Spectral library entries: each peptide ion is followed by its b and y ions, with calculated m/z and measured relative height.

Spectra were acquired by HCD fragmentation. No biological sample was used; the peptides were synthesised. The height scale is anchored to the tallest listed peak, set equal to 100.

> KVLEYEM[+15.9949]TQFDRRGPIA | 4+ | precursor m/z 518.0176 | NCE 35
203.139 12 y2
228.171 8 b2
335.211 44 y6++
341.255 20 b3
392.725 4 y7++
466.259 20 y8++
470.297 34 b4
530.288 38 y9++
580.812 100 y10++
633.361 30 b5
654.330 67 y11++
669.415 9 y6
718.851 23 y12++
762.403 11 b6
784.442 10 y7

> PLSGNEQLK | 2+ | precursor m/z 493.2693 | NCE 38
147.113 85 y1
211.144 45 b2
260.197 15 y2
298.176 13 b3
388.255 15 y3
598.283 11 b6
688.362 31 y6
775.394 100 y7
888.479 45 y8

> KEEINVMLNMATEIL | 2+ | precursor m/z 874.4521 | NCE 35
132.102 28 y1
245.186 83 y2
258.145 15 b2
479.257 13 b8++
500.271 20 b4
536.279 30 b9++
601.799 39 b10++
614.314 23 b5
713.383 63 b6
844.423 62 b7
957.507 51 b8
1071.550 100 b9
1202.591 19 b10
1273.628 15 b11

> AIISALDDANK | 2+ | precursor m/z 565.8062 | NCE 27
147.113 5 y1
185.128 67 b2
261.156 5 y2
298.213 16 b3
332.193 5 y3
373.688 1 y7++
385.245 9 b4
417.204 1 y8++
447.220 6 y4
456.282 4 b5
473.746 29 y9++
530.288 1 y10++
562.247 15 y5
569.366 1 b6
675.331 32 y6
746.368 36 y7
833.400 100 y8
946.484 66 y9

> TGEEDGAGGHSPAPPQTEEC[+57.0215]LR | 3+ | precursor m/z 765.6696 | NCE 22
159.076 4 b2
175.119 1 y1
288.119 7 b3
288.203 1 y2
404.187 1 y6++
417.162 5 b4
448.234 1 y3
456.178 1 b10++
468.216 1 y7++
499.694 2 b11++
516.743 2 y8++
532.189 4 b5
548.221 1 b12++
565.269 100 y9++
577.276 2 y4
583.739 10 b13++
589.210 1 b6
600.788 1 y10++
632.265 9 b14++
649.314 3 y11++
660.247 2 b7
680.792 1 b15++
692.830 2 y12++
706.319 2 y5
717.269 1 b8
744.821 3 b16++
761.359 1 y13++
789.870 1 y14++
795.345 1 b17++
807.367 4 y6
818.381 6 y15++
853.899 2 y16++
859.866 1 b18++
882.410 5 y17++
911.349 1 b10
935.425 1 y7
939.924 5 y18++
998.381 1 b11
1004.445 4 y19++
1032.478 8 y8
1060.945 1 b21++
1068.966 2 y20++
1095.434 1 b12
1097.477 1 y21++
1129.531 4 y9
1166.471 18 b13
1200.568 1 y10
1263.524 1 b14
1297.620 1 y11
1384.653 1 y12

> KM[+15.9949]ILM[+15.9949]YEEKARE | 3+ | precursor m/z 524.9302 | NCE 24
148.060 86 y1
195.114 3 b3++
252.150 13 y4++
304.162 3 y2
316.672 20 y5++
325.174 13 b5++
375.199 16 y3
381.193 3 y6++
462.725 9 y7++
471.227 5 b7++
502.306 14 b4
503.294 18 y4
536.242 8 y8++
592.784 18 y9++
632.336 26 y5
635.315 3 b10++
649.326 70 y10++
649.341 70 b5
713.365 40 b11++
722.844 100 y11++
761.379 10 y6
812.404 7 b6
924.442 4 y7
941.447 9 b7
1070.490 3 b8
1071.478 3 y8

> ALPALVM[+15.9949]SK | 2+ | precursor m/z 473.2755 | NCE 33
147.113 2 y1
185.128 10 b2
234.145 5 y2
282.181 13 b3
297.170 1 y5++
353.218 1 b4
381.215 100 y7++
437.757 1 y8++
480.249 19 y4
593.333 44 y5
664.370 53 y6
761.423 31 y7